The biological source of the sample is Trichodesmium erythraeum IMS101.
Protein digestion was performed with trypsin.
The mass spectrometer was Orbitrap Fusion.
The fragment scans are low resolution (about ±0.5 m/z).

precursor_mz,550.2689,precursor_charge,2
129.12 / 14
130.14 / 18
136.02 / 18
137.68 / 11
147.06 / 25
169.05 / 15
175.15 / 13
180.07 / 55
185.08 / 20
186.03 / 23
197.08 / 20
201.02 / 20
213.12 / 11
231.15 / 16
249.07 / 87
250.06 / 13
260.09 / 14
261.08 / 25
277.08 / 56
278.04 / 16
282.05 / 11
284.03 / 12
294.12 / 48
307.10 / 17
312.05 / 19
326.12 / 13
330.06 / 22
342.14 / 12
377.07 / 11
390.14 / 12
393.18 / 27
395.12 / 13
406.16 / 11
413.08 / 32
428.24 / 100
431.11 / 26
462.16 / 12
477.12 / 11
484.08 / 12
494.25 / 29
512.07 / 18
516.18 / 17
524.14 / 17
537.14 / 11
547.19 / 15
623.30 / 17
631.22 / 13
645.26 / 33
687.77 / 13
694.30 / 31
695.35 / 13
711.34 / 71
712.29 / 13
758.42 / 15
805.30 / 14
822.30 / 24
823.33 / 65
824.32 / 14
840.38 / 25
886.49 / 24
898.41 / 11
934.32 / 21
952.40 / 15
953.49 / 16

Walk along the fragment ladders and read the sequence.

The precursor has m/z 550.2689 and charge 2+, which gives a neutral mass of 1098.523 Da.

y ladder (C-terminus first), start = water + proton (19.018):
y1 147.06: +128.04 = K/Q
y2 294.12: +147.06 = F
y3 393.18: +99.06 = V
y4 494.25: +101.07 = T
y5 623.30: +129.05 = E
y6 694.30: +71.00 = A
y7 823.33: +129.03 = E
y8 952.40: +129.07 = E
Spacing between the final y ion and MH+: 147.13 = F

b ladder, starting at 1.007 for a proton, read from the N-terminus:
b2 277.08: +276.07 = perhaps E + F, or E + M(+15.99), or L/I + Y (order unknown)
b3 406.16: +129.08 = E
b4 477.12: +70.96 = A
b ion 953.49: +476.37 = a gap of unknown composition
Remaining mass between the last b ion and MH+ - H2O: 128.03 = K/Q

Calculated mass 1098.523 Da; matched peptide FEEAETVFK. Telling K from Q takes more than these masses.

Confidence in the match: very strong
Peak labels: y1 147.06, a2 249.07, b2 277.08, y2 294.12, y3 393.18, b3 406.16, b4 477.12, y4 494.25, y5 623.30, y6 694.30, y6 M+1 695.35, y7-18 805.30, y7 823.33, y7 M+1 824.32, y8 952.40, b8 953.49